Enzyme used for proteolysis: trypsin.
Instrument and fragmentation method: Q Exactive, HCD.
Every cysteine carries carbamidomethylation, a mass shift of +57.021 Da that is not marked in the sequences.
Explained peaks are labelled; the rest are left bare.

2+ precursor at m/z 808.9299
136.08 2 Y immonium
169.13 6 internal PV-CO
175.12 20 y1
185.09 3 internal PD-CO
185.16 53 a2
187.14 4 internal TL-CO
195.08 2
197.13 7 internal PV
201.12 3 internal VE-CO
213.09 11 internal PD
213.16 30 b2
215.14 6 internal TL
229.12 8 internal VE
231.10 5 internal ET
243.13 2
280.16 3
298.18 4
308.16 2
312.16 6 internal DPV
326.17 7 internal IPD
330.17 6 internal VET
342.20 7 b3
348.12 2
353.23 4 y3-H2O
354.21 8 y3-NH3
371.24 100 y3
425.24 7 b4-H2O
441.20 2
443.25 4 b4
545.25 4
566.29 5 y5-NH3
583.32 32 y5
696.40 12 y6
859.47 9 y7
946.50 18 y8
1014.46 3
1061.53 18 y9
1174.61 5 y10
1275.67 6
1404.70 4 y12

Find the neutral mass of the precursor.
It is 1615.845 Da, since (m/z − 1.00728) × 2 gives that value.

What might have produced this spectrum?
LVETLDSYIPDPVR (99%)

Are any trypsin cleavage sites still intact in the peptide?
No.

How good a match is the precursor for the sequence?
Theoretical m/z = 808.9301, thus error = -0.3 ppm.

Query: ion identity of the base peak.
mz=371.24; ion=y3; description=the last 3 residues (PVR), charge 1+

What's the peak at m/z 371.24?
m/z 371.24 represents y3, namely the last 3 residues (PVR), charge 1+.